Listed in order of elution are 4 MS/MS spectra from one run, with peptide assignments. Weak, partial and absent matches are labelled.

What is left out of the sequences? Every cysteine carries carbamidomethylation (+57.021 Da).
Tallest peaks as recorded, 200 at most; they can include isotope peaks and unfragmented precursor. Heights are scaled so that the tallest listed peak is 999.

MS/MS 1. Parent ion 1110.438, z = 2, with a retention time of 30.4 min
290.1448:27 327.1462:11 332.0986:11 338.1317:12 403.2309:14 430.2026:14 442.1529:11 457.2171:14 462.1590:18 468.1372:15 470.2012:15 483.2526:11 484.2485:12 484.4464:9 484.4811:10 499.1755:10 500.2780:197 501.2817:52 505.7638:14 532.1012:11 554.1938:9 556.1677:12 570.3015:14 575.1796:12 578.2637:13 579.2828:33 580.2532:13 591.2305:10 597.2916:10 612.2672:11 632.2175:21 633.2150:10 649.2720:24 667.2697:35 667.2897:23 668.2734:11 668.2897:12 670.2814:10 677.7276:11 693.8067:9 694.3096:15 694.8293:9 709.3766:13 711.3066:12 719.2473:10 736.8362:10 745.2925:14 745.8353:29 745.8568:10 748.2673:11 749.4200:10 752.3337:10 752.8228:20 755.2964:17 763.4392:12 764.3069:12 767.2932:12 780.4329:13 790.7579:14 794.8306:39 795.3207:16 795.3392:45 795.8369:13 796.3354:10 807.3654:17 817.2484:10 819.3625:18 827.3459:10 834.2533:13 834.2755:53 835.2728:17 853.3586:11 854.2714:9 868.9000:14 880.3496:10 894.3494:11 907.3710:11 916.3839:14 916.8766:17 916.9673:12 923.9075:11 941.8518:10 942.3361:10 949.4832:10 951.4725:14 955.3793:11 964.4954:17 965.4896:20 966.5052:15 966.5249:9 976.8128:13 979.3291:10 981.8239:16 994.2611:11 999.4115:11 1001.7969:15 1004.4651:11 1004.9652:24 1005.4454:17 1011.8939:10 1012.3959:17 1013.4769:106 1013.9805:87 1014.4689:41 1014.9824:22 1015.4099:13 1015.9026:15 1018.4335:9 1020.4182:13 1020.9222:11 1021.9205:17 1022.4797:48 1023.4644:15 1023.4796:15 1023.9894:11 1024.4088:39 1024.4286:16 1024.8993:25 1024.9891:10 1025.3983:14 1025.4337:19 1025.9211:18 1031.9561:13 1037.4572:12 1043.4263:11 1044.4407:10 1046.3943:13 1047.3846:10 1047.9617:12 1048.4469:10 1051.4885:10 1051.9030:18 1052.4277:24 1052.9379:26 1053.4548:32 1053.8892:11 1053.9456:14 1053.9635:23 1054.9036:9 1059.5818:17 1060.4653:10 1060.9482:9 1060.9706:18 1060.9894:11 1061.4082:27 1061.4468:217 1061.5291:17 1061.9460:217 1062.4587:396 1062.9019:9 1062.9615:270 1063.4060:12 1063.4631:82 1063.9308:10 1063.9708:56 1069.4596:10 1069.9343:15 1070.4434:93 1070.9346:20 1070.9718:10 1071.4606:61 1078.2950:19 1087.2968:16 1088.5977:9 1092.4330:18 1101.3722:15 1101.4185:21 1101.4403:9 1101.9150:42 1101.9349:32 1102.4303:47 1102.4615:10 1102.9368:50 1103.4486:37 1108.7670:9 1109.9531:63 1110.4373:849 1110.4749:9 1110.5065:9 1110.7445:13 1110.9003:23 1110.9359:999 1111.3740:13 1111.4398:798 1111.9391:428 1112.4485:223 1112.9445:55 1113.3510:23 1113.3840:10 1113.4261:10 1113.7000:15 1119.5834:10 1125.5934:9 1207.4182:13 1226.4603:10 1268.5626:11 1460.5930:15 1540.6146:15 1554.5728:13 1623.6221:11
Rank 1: GDSEAGDSDYDLGRDS[Phospho]PIDR (confidence 0.90)
Labelled peaks:
ion	m/z
p++	1110.4373
p-H3PO4++	1061.4468
p-H3PO4++ iso1	1061.9460
y4	500.2780
b9	834.2755
y4 iso1	501.2817
p-NH3++ iso2	1102.9368
p-NH3++ iso1	1102.4303
y13++ iso1	795.3392
p-H2O++ iso1	1101.9150
y13++	794.8306
y18++	1024.4088
p-NH3++	1101.9349
y13-H3PO4++	745.8353
y2	290.1448
y5-H2O	649.2720
y5	667.2897
b7	632.2175
p-H2O++	1101.4185
b9 iso1	835.2728
y11++ iso1	694.3096
y18-H2O++ iso1	1015.9026
y3	403.2309
y16++	916.3839
y18-H2O++	1015.4099
y13++ iso2	795.8369
b12-H2O	1207.4182
y5 iso1	668.2897
y6-H2O	764.3069
b5-H2O	442.1529
y16-H2O++	907.3710
y4-NH3	483.2526
y10++	612.2672
b8	719.2473
b6-H2O	499.1755
y13++ iso3	796.3354
b7 iso1	633.2150
b10-H2O	979.3291
y11++	693.8067

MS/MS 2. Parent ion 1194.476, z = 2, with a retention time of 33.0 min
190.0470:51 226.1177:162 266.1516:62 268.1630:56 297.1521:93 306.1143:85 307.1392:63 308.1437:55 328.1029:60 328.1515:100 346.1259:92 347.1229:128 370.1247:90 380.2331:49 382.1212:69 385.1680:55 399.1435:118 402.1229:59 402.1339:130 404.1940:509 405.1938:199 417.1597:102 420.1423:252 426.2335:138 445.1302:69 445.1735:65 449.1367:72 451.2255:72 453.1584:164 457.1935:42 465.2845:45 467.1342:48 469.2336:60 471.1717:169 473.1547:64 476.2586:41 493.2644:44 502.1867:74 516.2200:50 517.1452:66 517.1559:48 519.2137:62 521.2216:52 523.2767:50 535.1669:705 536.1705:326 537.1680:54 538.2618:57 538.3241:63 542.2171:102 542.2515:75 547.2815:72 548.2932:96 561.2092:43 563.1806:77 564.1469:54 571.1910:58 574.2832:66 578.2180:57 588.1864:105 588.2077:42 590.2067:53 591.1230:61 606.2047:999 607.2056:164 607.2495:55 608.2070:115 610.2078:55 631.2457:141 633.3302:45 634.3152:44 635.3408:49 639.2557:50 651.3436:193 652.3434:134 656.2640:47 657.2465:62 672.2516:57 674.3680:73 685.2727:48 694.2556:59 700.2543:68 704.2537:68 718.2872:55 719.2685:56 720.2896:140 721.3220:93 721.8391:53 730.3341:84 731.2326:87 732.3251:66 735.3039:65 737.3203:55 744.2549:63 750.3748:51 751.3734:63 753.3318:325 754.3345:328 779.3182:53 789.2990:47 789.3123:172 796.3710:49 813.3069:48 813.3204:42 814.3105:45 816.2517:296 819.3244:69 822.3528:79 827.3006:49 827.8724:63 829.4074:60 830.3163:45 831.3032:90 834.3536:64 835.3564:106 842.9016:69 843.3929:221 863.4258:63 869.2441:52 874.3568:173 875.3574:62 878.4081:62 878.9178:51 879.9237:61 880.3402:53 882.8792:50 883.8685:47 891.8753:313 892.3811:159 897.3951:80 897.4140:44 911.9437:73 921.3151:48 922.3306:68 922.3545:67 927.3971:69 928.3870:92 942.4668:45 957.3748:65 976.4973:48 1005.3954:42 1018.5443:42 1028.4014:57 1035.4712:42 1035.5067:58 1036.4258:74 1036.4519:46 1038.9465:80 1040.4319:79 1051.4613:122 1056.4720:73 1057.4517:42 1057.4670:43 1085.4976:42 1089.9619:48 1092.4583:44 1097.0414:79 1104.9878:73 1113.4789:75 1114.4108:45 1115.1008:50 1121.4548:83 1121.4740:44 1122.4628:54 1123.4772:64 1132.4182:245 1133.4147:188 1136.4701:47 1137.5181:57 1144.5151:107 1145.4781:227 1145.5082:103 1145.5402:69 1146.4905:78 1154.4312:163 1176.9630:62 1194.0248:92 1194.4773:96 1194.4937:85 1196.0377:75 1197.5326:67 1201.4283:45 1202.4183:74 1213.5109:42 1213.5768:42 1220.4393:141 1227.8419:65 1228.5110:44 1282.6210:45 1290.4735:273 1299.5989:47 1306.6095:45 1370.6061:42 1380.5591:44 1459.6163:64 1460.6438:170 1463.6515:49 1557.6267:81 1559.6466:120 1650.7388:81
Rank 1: [Acetyl]-M[Oxidation]ETDAPQPGLASPDS[Phospho]PHDPCK (confidence 0.99)
Labelled peaks:
ion	m/z
b5	606.2047
b4	535.1669
y3	404.1940
b4 iso1	536.1705
y6	753.3318
y16++	891.8753
y11	1290.4735
b3	420.1423
y9	1132.4182
p-H3PO4++	1145.4781
y3 iso1	405.1938
y9 iso1	1133.4147
b4-CH4SO	471.1717
b5 iso1	607.2056
int PQ	226.1177
y16++ iso1	892.3811
int PGLAS	426.2335
b3-H2O	402.1339
b5 iso2	608.2070
b5-H2O	588.1864
int ETDA	417.1597
p++	1194.4773
int APQ	297.1521
b7	831.3032
y14-H3PO4++	730.3341
y10-H3PO4	1121.4548
y14	1557.6267
y7-H3PO4	822.3528
y10-NH3	1202.4183
y4-NH3	502.1867
y17++	927.3971
y16-H3PO4++	842.9016
int DS[Phospho]PH	517.1452
y15-H2O++	834.3536
y2	307.1392
y4	519.2137
y17-H3PO4++	878.4081
int PGL	268.1630
int TDAP	385.1680
y10-H3PO4 iso1	1122.4628
y14++	779.3182
y17-H3PO4++ iso1	878.9178
y16-H2O++	882.8792
y5-NH3	639.2557
b4-H2O	517.1559
b7-H2O	813.3069
b7-H2O iso1	814.3105
y10-H2O	1201.4283
y9-H2O	1114.4108

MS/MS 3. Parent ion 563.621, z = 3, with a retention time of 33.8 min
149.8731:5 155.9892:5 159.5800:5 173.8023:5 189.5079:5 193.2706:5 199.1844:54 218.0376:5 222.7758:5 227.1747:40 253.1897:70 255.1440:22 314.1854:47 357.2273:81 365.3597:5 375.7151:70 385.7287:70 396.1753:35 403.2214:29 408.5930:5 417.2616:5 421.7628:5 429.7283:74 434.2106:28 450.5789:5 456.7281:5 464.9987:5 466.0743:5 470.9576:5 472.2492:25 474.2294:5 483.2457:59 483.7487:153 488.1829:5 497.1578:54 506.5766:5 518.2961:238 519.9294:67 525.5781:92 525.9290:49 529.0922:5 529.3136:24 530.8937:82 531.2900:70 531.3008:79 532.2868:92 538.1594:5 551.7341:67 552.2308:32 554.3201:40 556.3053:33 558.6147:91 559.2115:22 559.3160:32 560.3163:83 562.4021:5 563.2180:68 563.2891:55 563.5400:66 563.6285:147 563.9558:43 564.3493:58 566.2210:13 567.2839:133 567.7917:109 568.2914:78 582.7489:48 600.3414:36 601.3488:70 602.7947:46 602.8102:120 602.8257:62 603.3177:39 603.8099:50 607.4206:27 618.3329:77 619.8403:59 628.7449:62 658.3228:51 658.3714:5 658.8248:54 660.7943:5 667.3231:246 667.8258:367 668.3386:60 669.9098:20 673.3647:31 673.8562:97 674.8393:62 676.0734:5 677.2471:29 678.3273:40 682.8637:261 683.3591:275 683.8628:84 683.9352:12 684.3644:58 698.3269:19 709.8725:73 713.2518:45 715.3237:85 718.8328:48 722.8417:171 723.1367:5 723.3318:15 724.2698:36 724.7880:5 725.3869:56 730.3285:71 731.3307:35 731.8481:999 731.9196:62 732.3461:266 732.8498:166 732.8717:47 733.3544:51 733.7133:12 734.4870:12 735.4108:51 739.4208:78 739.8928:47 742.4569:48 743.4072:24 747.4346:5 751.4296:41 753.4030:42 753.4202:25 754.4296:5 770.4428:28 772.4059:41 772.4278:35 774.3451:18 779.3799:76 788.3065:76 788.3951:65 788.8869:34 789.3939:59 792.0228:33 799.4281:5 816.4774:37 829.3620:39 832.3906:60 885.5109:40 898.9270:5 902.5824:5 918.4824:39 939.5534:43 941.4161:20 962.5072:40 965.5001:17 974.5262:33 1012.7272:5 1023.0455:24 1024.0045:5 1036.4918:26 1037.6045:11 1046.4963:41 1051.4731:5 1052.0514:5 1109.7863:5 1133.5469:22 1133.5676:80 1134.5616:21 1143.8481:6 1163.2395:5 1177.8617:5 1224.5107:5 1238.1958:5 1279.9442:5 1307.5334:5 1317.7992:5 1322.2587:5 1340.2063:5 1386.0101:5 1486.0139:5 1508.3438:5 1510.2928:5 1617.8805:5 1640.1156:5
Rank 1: IIEEAPAPGIKS[Phospho]EVR (confidence 0.99)
Labelled peaks:
ion	m/z
y13++	731.8481
y12++ iso1	667.8258
y13-H3PO4++ iso1	683.3591
y13++ iso1	732.3461
y13-H3PO4++	682.8637
y12++	667.3231
y10-H3PO4++	518.2961
y13-H2O++	722.8417
y13++ iso2	732.8498
p+++	563.6285
y10++	567.2839
y11++	602.8102
y13-H3PO4++ iso2	683.8628
b11++	560.3163
y10	1133.5676
y12-H3PO4++	618.3329
y14-H2O++	779.3799
y7-H3PO4++	385.7287
y14++	788.3951
y8++	483.2457
int PAPGIK	564.3493
y13-H3PO4++ iso3	684.3644
a2	199.1844
y12-NH3++	658.8248
y12-H2O++	658.3228
y13++ iso3	733.3544
y14+++	525.9290
b2	227.1747
y5-H3PO4	600.3414
b5	556.3053
y7-H3PO4	770.4428
y4-H3PO4	472.2492
y10 iso1	1134.5616
y5	698.3269
y8	965.5001
y13-NH3++	723.3318

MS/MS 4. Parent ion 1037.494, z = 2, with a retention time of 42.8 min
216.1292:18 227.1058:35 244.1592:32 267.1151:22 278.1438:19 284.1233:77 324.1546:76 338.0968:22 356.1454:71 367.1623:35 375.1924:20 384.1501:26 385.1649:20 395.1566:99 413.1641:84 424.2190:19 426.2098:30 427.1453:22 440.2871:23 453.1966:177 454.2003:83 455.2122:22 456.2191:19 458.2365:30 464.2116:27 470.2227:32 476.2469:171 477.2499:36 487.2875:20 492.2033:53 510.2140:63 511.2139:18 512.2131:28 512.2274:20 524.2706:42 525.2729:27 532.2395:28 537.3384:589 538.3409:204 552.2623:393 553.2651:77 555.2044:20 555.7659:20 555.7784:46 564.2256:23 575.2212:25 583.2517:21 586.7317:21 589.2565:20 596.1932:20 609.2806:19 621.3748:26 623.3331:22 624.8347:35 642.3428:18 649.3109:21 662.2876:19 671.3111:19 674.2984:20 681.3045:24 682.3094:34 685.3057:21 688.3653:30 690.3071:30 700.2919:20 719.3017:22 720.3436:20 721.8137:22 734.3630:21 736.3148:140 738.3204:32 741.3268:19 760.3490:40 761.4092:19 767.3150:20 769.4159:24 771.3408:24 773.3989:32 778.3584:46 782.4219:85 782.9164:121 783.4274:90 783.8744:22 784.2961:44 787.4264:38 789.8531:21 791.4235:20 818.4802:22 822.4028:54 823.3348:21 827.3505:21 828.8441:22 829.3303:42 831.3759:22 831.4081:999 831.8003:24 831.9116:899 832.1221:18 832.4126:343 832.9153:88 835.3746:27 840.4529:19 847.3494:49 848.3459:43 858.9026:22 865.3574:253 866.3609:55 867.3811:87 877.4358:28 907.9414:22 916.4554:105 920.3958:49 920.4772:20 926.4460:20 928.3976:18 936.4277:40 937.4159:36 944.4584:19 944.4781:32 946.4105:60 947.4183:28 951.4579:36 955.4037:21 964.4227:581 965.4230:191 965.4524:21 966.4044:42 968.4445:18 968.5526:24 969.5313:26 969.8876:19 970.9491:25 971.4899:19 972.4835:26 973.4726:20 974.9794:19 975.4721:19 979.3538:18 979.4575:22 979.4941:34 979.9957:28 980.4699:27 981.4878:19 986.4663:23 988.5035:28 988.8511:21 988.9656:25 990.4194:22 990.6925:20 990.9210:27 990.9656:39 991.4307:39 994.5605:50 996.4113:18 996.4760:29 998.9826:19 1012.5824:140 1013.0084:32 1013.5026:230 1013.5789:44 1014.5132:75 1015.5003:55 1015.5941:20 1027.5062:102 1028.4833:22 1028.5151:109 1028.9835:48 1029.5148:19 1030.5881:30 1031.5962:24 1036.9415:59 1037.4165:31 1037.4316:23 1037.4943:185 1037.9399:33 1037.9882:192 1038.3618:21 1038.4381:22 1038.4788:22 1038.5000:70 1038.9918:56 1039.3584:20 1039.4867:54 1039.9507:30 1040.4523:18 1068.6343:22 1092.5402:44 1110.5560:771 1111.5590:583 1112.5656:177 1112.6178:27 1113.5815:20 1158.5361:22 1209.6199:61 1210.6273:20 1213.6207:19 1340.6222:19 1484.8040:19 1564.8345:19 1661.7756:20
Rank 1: EGPEPPEEVPPPTT[Phospho]PPVPK (confidence 0.80); else EGPEPPEEVPPPT[Phospho]TPPVPK (confidence 0.20)
Labelled peaks (best match):
ion	m/z
y15++	831.4081
y15++ iso1	831.9116
y10	1110.5560
y5	537.3384
y10 iso1	1111.5590
b9	964.4227
int PPEEV	552.2623
y15++ iso2	832.4126
b8	865.3574
y9	1013.5026
y5 iso1	538.3409
p++ iso1	1037.9882
b9 iso1	965.4230
p++	1037.4943
int EPPE	453.1966
y10 iso2	1112.5656
y10-H3PO4	1012.5824
b7	736.3148
y15-H3PO4++ iso1	782.9164
y8	916.4554
b4-H2O	395.1566
y15++ iso3	832.9153
y15-H3PO4++	782.4219
b4	413.1641
int EPPE iso1	454.2003
int PPEEV iso1	553.2651
b3	284.1233
int PEP	324.1546
y9 iso1	1014.5132
int PEE	356.1454
b5	510.2140
y11	1209.6199
b9-H2O	946.4105
b8 iso1	866.3609
y15-H2O++	822.4028
b5-H2O	492.2033
b8-H2O	847.3494
p-NH3++	1028.9835
y10++	555.7784
y10-H3PO4 iso1	1013.5789
y10-H2O	1092.5402
b8-H2O iso1	848.3459
a9	936.4277
y9-NH3	996.4760
p-H3PO4++	988.5035
b9-H2O iso1	947.4183
y4	440.2871
y8-H3PO4	818.4802
b11	1158.5361
int PEEV	455.2122
p-H2O++	1028.4833
y13++	734.3630
b6-H2O	589.2565
y11 iso1	1210.6273
y17++	944.4584
b5 iso1	511.2139

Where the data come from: The material is from Homo sapiens. Protein digestion was performed with trypsin. MS instrument: autoflex.